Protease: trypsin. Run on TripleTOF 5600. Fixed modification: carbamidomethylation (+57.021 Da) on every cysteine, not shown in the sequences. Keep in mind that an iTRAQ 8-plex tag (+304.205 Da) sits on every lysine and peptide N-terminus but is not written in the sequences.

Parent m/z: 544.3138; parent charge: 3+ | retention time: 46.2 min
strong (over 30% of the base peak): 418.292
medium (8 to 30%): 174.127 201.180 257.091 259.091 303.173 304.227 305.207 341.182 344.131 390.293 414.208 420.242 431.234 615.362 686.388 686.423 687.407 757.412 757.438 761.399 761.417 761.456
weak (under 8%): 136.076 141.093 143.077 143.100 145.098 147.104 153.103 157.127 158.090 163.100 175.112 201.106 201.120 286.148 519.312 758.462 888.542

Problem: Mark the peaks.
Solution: 418.292 -> b_1, 761.417 -> b_4, 615.362 -> y_6, 686.388 -> y_7, 431.234 -> y_4, 303.173 -> y_3, 390.293 -> a_1, 757.438 -> y_8, 414.208 -> y_4-NH3, 158.090 -> y_1-NH3, 286.148 -> y_3-NH3

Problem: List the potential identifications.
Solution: LPMDLAAAIQAGR (99%)

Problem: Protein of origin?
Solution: DYW domain-containing protein (Ahy_B03g067468, A0A445A6W8), residues 115 to 127.

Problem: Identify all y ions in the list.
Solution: y3, y4, y6, y7 and y8.

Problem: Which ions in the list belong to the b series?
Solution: b1 and b4.